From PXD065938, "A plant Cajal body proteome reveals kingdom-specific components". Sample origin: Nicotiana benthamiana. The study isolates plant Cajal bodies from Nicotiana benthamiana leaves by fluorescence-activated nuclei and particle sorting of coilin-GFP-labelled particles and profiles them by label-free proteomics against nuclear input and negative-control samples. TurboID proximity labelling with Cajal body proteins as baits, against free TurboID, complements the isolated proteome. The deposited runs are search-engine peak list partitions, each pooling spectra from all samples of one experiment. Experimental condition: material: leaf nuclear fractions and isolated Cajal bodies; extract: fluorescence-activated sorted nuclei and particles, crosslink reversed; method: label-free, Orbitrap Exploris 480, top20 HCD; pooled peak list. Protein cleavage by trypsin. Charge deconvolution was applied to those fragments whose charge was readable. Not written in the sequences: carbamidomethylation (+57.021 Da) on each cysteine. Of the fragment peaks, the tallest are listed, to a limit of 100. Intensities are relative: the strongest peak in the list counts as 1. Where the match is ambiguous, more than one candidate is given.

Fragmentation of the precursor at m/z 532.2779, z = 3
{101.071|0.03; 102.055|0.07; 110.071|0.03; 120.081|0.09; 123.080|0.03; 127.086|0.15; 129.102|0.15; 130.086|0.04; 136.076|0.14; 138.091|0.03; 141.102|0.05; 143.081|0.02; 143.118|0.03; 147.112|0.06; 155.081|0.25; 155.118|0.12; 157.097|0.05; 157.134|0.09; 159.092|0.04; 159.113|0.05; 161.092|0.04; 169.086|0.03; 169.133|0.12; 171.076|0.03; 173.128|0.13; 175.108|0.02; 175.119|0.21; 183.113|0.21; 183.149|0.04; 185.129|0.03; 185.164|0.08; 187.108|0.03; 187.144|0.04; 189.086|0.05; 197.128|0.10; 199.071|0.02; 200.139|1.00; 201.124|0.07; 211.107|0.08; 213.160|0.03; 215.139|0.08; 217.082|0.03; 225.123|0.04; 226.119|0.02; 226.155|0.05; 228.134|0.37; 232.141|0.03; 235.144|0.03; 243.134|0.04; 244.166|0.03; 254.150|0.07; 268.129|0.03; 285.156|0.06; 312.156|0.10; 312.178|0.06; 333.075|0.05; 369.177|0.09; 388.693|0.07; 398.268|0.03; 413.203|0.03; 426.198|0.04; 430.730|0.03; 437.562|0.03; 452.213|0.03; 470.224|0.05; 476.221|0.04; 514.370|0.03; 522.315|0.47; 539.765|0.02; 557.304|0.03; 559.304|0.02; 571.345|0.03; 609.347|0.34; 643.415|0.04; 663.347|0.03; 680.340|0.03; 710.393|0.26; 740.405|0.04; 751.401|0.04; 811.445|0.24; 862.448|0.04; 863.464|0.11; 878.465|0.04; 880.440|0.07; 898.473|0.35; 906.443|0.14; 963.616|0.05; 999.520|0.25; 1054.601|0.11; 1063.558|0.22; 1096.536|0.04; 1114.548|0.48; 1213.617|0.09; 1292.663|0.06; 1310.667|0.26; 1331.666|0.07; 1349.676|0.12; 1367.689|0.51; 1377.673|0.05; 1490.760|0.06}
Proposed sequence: NLGPVDTSTTSPIHR
Certainty: high
Elemental formula: C67H111N21O24; Monoisotopic mass: 1593.8111 Da; Error: +0.5 ppm; Bond coverage: 12 of 14; Measured neutral mass: 1593.812 Da; Peptide ends: one end was not made by the enzyme; Order not shown by the fragments: N1-L2, P12-I13
Peak labels:
175.119  y1 +R
312.178  y2 +H
522.315  y4 +PI
609.347  y5 +S
710.393  y6 +T
811.445  y7 +T
898.473  y8 +S
999.520  y9 +T
1114.548  y10 +D
1213.617  y11 +V
1310.667  y12 +P
437.562  y12 3+
1367.689  y13 +G
228.134  b2 +NL
285.156  b3 +G
1096.536  y10-H2O
1292.663  y12-H2O
1349.676  y13-H2O
211.107  b2-NH3
268.129  b3-NH3
200.139  a2
127.086  int GP-CO
155.081  int GP
161.092  int TS-CO
169.133  int PV-CO
171.076  int TS-H2O
189.086  int TS
197.128  int PV
199.071  int DT-H2O
217.082  int DT
254.150  int GPV
312.156  int PVD
369.177  int GPVD
413.203  int PVDT
110.071  H immonium